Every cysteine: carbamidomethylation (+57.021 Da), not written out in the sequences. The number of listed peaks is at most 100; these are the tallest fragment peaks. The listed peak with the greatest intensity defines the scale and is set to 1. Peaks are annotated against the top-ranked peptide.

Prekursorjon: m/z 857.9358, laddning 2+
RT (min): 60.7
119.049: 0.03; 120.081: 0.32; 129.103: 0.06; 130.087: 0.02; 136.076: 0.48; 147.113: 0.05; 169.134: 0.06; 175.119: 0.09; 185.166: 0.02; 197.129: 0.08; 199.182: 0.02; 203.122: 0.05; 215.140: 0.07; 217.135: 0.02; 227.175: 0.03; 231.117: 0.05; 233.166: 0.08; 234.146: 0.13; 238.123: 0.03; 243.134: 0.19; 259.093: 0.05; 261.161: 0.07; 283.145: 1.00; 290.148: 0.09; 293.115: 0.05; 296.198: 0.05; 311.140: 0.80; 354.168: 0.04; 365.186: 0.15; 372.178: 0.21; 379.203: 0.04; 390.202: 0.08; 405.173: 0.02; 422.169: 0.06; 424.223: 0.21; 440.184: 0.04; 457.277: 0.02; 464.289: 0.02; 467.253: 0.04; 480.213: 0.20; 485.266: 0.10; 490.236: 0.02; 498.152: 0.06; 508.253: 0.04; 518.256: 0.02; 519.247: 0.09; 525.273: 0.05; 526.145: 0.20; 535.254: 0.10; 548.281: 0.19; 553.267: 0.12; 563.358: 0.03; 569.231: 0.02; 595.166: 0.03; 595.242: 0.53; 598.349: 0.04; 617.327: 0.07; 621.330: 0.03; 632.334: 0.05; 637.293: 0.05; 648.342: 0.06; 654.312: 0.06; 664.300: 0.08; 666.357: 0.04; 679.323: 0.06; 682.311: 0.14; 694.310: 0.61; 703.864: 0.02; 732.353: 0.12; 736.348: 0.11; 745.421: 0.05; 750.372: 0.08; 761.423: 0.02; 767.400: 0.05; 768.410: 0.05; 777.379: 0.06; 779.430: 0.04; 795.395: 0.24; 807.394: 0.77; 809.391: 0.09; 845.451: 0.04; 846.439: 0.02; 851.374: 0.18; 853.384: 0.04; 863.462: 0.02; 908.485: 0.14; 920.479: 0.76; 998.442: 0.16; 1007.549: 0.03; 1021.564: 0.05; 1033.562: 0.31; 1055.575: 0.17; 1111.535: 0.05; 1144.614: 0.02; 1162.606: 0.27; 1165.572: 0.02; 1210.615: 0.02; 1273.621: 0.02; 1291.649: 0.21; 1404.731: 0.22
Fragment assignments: y1 +K (147.113), y2 +S (234.146), y3 +M (365.186), y4 +D (480.213), y5 +D (595.242), y6 +V (694.310), y7 +L (807.394), y8 +I (920.479), y9 +I (1033.562), y10 +E (1162.606), y11 +E (1291.649), y12 +L (1404.731), b2 +YF (311.140), b3 +L (424.223), b4 +E (553.267), b5 +E (682.311), b6 +I (795.395), b7 +I (908.485), b8 +L (1021.564), y1-H2O (129.103), y1-NH3 (130.087), y13-H2O^2+ (767.400), b4-H2O (535.254), b5-H2O (664.300), b6-H2O (777.379), a2 (283.145), a4 (525.273), a5 (654.312), int. II-CO (199.182), int. LE-CO (215.140), int. II (227.175), int. FL-CO (233.166), int. LE (243.134), int. EE (259.093), int. FL (261.161), int. LEE-H2O (354.168), int. LEE (372.178), int. FLE (390.202), int. FLEE (519.247), immonium F (120.081), immonium Y (136.076)
Suggested sequence: YFLEEIILVDDMSK
Posterior probability: 99%
Mods: none
Intensity explained: 74%
Bonds covered: 12 of 13
Species: Homo sapiens

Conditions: In terms of species, the sample is from Homo sapiens. The fragmentation method was HCD.